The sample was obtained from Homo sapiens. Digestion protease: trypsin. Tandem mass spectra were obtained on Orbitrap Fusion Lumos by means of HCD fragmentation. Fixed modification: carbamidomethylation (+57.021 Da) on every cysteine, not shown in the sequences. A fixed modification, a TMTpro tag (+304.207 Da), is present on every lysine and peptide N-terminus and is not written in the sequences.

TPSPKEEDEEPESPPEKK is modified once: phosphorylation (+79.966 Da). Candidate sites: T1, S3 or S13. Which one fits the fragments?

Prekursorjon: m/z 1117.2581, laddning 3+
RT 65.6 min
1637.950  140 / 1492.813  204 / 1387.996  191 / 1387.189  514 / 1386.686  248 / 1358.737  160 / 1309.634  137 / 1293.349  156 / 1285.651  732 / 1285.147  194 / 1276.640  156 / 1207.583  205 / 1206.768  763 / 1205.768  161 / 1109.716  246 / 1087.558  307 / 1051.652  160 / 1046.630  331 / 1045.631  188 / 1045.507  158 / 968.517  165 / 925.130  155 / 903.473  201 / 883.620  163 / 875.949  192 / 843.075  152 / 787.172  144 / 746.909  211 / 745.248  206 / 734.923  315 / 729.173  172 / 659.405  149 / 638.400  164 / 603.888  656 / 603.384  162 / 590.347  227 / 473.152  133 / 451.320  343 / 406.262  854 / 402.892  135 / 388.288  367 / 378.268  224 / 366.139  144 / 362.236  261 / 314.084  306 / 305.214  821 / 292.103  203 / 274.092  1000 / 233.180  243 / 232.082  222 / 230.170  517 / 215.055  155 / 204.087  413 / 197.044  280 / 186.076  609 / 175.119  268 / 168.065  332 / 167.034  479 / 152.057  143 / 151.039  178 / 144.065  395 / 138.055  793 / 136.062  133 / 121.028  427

Assigned site S13: TPSPKEEDEEPES[Phospho]PPEKK. The observation of b3 at 590.347, b8++ at 746.909 and b8 at 1492.813 is consistent with S13 and inconsistent with S3. The evidence from b1 at 406.262, b3 at 590.347 and b8++ at 746.909 fits S13 and not T1.

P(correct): 0.99
Assignments: 406.262 is b1, 305.214 is whole tag, 1206.768 is y5, 603.888 is y5++, 451.320 is y1, 1109.716 is y4, 590.347 is b3, 378.268 is a1, 746.909 is b8++, 1492.813 is b8, 903.473 is int PKEED, 875.949 is b10++, 638.400 is y6-H3PO4++, 883.620 is y2, 659.405 is int PKE